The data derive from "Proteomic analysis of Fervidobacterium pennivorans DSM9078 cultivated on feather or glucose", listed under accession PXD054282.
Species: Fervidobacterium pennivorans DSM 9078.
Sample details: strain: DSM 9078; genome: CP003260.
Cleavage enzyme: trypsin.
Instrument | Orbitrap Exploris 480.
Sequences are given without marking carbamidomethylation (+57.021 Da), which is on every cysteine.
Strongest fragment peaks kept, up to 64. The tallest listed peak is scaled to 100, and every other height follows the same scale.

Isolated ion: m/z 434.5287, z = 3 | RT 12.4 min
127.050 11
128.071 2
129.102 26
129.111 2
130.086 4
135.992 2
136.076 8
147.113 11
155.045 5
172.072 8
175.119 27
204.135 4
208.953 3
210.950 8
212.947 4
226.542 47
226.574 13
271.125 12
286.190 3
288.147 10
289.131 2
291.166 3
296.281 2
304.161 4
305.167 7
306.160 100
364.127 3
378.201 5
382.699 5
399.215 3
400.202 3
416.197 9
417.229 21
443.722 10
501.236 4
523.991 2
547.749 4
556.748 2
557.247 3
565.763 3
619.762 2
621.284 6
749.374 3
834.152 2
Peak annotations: 129.102 is y1-H2O | 130.086 is y1-NH3 | 147.113 is y1 | 155.045 is b2-NH3 | 172.072 is b2 | 204.135 is y2 | 291.166 is y3 | 378.201 is y4 | 443.722 is y8++ | 501.236 is y9++ | 556.748 is y10-H2O++ | 557.247 is y10-NH3++ | 565.763 is y10++ | 621.284 is y6 | 749.374 is y7
Hits:
- GNEDHKNESSGK (0.99)
PTMs: none | Chemical formula: C50H80N18O23 | Monoisotopic mass: 1300.5644 Da | Precursor mass error: -0.1 ppm | Share of listed intensity explained: 23% | Cleavages seen: 9 of 11 | Source protein: Large ribosomal subunit protein uL2 (rplB, H9UD94) | Peptide ends: one end was not made by the enzyme | Order taken from the database: G1-N2, N7-E8